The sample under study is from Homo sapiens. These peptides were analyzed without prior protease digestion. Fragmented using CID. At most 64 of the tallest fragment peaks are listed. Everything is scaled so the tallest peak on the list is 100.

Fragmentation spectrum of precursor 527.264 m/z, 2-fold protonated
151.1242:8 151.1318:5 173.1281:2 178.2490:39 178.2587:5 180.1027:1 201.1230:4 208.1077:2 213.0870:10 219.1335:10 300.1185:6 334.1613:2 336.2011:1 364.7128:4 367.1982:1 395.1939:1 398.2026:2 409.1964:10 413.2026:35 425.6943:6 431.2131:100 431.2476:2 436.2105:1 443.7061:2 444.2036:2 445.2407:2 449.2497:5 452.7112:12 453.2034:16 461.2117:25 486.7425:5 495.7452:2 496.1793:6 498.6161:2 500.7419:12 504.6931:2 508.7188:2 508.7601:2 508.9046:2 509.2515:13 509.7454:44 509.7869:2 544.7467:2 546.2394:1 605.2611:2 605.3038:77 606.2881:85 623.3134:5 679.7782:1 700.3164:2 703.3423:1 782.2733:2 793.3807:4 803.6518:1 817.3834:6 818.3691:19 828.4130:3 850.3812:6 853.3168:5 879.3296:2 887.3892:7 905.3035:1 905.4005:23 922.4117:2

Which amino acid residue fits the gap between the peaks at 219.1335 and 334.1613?
It works out to 115.0278, which fits aspartate (D) (residue mass 115.0269).

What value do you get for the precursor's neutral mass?
1052.513 Da, where the mass equals 2 times (m/z − 1.00728).

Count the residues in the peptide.
10 residues long.

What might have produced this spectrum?
QPKGPDPDSL, probability 99%

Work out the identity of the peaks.
y2-H2O 201.1230; b2-H2O 208.1077; internal-PD 213.0870; y2 219.1335; internal-PDS 300.1185; y3 334.1613; b3-H2O 336.2011; internal-KGPD 398.2026; b8-H2O 2+ 409.1964; y4-H2O 413.2026; y4 431.2131; b9-H2O 2+ 452.7112; b9-NH3 2+ 453.2034; y5 546.2394; b6-H2O 605.3038; b6-NH3 606.2881; b6 623.3134; y7 700.3164; b7-NH3 703.3423; b8-H2O 817.3834; b8-NH3 818.3691; y8 828.4130; b9-NH3 905.4005